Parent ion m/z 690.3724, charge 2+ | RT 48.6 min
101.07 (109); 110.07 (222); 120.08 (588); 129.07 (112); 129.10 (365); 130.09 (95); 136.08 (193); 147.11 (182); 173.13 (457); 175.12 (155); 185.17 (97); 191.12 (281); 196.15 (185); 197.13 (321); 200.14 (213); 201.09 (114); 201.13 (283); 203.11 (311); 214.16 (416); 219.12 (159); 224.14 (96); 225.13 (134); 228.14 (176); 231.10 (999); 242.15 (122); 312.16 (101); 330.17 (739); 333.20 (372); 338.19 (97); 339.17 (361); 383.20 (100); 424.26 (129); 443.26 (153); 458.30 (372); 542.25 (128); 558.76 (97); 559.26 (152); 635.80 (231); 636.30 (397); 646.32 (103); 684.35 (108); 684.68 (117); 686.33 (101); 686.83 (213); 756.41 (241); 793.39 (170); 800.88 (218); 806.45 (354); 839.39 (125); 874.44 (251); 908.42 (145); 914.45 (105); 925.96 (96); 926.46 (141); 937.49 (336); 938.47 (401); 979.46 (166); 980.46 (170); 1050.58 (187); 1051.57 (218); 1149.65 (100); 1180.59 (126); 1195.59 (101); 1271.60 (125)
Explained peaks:
y(1) 147.11
y(4) 458.30
y(7) 806.45
y(8) 937.49
y(9) 1050.58
y(10) 1149.65
b(2) 231.10
b(3) 330.17
b(4) 443.26
y(1)-H2O 129.10
y(1)-NH3 130.09
b(3)-H2O 312.16
a(2) 203.11
Q immonium 101.07
Y immonium 136.08
Peptide: TEVLMGQYPTLK [99%]
Formula: C62H102N14O19S | Theoretical neutral mass: 1378.7166 Da | Error: +9.9 ppm | Cleavages seen: 6 of 11 | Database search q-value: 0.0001 | Measured neutral mass: 1378.730 Da | Stretches of unproven order: T1-E2, G6-Y8, P9-L11

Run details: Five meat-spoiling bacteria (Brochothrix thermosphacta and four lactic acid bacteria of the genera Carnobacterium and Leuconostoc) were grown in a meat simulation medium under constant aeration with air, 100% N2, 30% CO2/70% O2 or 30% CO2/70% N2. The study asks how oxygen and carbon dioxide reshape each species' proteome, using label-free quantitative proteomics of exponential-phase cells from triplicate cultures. Experimental condition: material: bacterial cells; medium: meat simulation medium; time: exponential growth phase. The protease used was trypsin. Acquisition details: instrument Q Exactive HF-X, fragmentation HCD.